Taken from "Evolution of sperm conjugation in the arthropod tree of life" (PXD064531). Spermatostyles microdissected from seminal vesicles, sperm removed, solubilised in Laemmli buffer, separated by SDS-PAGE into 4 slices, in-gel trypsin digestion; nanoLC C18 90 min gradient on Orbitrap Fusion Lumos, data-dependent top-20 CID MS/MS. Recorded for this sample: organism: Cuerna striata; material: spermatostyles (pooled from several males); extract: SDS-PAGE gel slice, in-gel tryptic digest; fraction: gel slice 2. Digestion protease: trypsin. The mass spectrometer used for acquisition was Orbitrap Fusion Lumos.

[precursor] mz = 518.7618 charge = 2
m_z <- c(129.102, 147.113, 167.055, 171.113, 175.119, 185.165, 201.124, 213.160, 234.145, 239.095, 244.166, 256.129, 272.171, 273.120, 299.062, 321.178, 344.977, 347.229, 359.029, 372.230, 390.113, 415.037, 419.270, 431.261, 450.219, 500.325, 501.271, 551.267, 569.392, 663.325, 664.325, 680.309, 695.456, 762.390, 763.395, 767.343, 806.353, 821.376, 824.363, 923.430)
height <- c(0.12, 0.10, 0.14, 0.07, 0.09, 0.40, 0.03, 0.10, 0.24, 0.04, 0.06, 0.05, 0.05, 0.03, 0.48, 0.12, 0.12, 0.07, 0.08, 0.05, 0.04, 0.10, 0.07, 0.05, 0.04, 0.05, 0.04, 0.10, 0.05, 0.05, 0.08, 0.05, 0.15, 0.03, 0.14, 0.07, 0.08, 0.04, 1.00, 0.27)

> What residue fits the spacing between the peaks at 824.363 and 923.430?
Gap of 99.067 observed, consistent with residue mass 99.068 for valine (V).

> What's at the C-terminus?
K = lysine.

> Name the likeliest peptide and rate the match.
IVGSETESSK (confidence 99%)

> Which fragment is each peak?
[(129.102, "y1-18"), (147.113, "y1"), (185.165, "a2"), (213.160, "b2"), (234.145, "y2"), (321.178, "y3"), (450.219, "y4"), (551.267, "y5"), (680.309, "y6"), (767.343, "y7"), (806.353, "y8-18"), (824.363, "y8"), (923.430, "y9")]

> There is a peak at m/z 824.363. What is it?
For m/z 824.363, the assignment is y8: the last 8 residues (GSETESSK), charge 1+.

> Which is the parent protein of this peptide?
Peptidase S9A N-terminal domain-containing protein (g.32888, A0A1B6ETM9, Cuerna arida), residues 282 to 291; the same sequence is also encoded elsewhere (other genes: 1).

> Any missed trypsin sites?
No, none.

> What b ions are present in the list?
b2.